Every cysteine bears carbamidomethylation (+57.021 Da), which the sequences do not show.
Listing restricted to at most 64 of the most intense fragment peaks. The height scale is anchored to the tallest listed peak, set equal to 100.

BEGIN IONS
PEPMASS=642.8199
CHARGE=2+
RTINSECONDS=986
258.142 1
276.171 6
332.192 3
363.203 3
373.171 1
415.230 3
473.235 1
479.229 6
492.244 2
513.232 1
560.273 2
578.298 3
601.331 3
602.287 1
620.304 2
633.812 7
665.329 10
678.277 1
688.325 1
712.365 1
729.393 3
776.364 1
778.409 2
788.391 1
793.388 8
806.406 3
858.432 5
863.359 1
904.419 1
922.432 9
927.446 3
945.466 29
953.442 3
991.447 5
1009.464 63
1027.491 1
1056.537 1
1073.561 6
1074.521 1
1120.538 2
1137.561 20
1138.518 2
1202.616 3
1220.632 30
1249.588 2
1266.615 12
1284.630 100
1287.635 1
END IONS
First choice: FKSEQSVM(+15.99)GQK
Confidence: 99%
Modifications: oxidation on M8
Molecular formula: C54H89N15O19S
Monoisotopic mass: 1283.6180 Da
Precursor mass error: +5.6 ppm
Explained intensity: 84%
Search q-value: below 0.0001
Neutral mass: 1283.625 Da
Stretches of unproven order: G9-Q10
Peaks accounted for: y2-NH3 at 258.142 | b2 at 276.171 | y3 at 332.192 | b3 at 363.203 | y4-CH4SO at 415.230 | int(KSEQ) at 473.235 | y4 at 479.229 | b4 at 492.244 | y10-H2O^2+ at 560.273 | y5 at 578.298 | y6-CH4SO at 601.331 | b5 at 620.304 | precursor-H2O^2+ at 633.812 | y6 at 665.329 | y7-CH4SO at 729.393 | y7-NH3 at 776.364 | a7 at 778.409 | b7-H2O at 788.391 | y7 at 793.388 | b7 at 806.406 | y8-CH4SO at 858.432 | y8-H2O at 904.419 | y8 at 922.432 | y9-CH4SO at 945.466 | b8 at 953.442 | y9-H2O at 991.447 | y9 at 1009.464 | y10-CH4SO at 1073.561 | b10-CH4SO at 1074.521 | y10-NH3 at 1120.538 | y10 at 1137.561 | b10 at 1138.518 | precursor at 1284.630

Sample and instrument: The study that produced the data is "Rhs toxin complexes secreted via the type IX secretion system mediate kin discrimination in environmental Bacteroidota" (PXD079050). Species: Chryseobacterium nematophagum. Recorded for this sample: material: culture supernatant (secreted proteins); time: overnight culture; extract: TCA precipitation. The sample was digested using trypsin. Note that the instrument was timsTOF HT.